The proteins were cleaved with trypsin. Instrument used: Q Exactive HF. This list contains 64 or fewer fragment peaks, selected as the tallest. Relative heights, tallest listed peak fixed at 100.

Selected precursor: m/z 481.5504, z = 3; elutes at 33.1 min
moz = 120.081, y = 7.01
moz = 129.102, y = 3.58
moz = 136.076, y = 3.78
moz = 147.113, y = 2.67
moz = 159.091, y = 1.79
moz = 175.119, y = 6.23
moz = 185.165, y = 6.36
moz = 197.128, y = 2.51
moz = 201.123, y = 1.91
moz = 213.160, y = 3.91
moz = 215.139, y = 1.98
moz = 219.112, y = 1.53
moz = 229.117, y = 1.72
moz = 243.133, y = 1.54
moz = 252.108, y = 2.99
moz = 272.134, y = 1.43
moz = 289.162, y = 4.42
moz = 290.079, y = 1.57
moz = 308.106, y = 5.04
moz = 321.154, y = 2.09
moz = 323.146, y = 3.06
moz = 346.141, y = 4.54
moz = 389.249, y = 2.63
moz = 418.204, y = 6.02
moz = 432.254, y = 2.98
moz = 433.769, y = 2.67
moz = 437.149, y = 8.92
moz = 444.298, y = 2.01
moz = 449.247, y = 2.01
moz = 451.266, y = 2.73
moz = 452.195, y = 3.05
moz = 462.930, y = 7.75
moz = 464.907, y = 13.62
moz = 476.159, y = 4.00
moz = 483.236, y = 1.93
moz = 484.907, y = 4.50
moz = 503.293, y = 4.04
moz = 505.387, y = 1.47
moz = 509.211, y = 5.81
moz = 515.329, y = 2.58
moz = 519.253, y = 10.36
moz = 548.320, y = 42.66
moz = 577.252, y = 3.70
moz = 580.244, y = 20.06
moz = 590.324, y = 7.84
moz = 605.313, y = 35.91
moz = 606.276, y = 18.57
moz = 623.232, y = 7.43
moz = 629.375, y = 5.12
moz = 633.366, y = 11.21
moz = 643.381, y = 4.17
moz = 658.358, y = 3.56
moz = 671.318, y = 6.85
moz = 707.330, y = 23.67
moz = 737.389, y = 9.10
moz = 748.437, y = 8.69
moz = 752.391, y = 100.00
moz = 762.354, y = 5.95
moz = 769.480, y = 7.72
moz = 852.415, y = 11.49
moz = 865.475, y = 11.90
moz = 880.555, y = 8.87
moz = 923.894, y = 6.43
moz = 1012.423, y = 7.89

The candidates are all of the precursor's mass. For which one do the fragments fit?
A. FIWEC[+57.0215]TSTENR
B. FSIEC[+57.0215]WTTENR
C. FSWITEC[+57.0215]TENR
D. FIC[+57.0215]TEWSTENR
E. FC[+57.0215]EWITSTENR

E

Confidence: 99%
Annotation: y_1 175.119, y_2 289.162, y_3 418.204, y_4 519.253, y_6 707.330, b_2 308.106, b_3 437.149, b_4 623.232, y_2-17 272.134, imm(F) 120.081, imm(W) 159.091